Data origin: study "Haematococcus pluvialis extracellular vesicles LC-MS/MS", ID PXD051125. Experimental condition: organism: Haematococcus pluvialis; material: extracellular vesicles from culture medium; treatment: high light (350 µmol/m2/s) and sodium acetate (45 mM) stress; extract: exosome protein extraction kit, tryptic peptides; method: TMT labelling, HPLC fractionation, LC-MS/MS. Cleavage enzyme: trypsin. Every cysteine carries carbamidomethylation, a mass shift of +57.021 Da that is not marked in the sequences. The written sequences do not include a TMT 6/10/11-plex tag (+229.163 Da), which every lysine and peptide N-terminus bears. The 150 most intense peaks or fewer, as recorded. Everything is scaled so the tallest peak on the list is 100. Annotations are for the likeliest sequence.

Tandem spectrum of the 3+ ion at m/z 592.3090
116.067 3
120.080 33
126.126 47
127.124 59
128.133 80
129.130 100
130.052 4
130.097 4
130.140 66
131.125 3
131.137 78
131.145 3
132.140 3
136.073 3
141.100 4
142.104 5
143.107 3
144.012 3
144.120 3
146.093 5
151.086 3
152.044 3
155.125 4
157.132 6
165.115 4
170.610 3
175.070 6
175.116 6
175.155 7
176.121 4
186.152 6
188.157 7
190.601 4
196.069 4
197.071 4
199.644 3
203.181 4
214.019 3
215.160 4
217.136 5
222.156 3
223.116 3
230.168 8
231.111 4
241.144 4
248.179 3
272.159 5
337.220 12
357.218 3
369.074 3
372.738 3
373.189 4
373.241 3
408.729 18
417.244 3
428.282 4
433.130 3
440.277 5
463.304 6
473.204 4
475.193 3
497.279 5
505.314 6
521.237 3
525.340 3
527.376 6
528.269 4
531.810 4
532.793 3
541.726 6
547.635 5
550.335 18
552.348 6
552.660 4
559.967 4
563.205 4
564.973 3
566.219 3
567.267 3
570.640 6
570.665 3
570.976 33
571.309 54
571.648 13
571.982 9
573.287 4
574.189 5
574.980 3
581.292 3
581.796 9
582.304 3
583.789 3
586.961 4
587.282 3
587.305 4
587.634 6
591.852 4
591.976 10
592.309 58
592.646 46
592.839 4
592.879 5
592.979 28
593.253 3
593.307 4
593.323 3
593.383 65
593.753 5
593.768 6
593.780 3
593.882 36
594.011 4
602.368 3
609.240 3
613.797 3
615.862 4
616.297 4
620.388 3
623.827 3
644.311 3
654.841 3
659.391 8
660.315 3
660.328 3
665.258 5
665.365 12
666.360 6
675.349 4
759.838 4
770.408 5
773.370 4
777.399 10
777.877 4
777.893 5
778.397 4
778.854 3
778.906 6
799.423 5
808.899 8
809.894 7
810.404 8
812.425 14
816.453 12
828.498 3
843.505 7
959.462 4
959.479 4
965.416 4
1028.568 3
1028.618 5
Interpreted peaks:
| m/z | ion |
|---|---|
| 463.30 | y2 |
| 550.34 | y3 |
| 665.37 | y4 |
| 812.43 | y5 |
| 959.46 | y6 |
| 816.45 | b5 |
| 408.73 | b5 2+ |
| 440.28 | b2-NH3 |
| 799.42 | b5-NH3 |
| 570.98 | p-CH4SO 3+ |
| 592.31 | p 3+ |
| 120.08 | imm F |
| 230.17 | intact tag |
| 126.13 | reporter ion |
| 127.12 | reporter ion |
| 128.13 | reporter ion |
| 129.13 | reporter ion |
| 130.14 | reporter ion |
| 131.14 | reporter ion |
| 131.15 | reporter ion |
| 132.14 | reporter ion isotope |
| 571.31 | p-CH4SO 3+ isotope |
| 571.65 | p-CH4SO 3+ 2nd isotope |
| 571.98 | p-CH4SO 3+ 3rd isotope |
| 592.65 | p 3+ isotope |
| 592.98 | p 3+ 2nd isotope |
Rank 1: RAPFDM(ox)FDSSK
Confidence: 95%
Mods: oxidation on M6
Theoretical neutral mass: 1773.9126 Da
Share of listed intensity explained: 56%
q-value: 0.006
Order not fixed by the main ion series: R1-D5, S10-K11